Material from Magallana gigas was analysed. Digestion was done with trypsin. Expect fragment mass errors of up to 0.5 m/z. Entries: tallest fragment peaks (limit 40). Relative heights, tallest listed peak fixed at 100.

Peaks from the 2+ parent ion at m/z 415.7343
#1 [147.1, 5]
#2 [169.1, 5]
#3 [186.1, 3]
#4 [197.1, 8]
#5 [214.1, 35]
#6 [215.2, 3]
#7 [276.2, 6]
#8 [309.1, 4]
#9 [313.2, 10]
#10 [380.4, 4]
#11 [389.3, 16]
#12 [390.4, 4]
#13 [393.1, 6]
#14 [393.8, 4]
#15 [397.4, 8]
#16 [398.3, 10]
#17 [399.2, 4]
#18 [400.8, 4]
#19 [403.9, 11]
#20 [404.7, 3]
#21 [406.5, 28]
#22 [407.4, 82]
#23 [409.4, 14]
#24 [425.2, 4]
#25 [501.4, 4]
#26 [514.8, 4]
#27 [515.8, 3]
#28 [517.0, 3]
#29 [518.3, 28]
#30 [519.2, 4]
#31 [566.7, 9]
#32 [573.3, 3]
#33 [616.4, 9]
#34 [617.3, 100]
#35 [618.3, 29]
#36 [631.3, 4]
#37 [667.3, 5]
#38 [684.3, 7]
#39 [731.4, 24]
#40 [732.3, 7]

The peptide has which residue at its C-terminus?
K (lysine).

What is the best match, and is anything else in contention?
1. VNVEIEK (firm)

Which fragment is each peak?
y(1): 147.1
y(2): 276.2
y(3): 389.3
y(4): 518.3
y(5): 617.3
y(6): 731.4
b(2): 214.1
b(3): 313.2
b(6): 684.3
b(2)-NH3: 197.1
b(4)-NH3: 425.2
b(6)-NH3: 667.3
a(2): 186.1
parent-H2O^2: 406.5
y(3) M+1: 390.4
y(4) M+1: 519.2
y(5) M+1: 618.3
y(6) M+1: 732.3

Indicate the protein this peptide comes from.
A kinase anchor protein 1, mitochondrial (CGI_10015288, K1Q9L2), residues 79 to 85.

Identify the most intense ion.
The annotation at m/z 617.3 is y(5), which stands for the last 5 residues (VEIEK), charge 1+.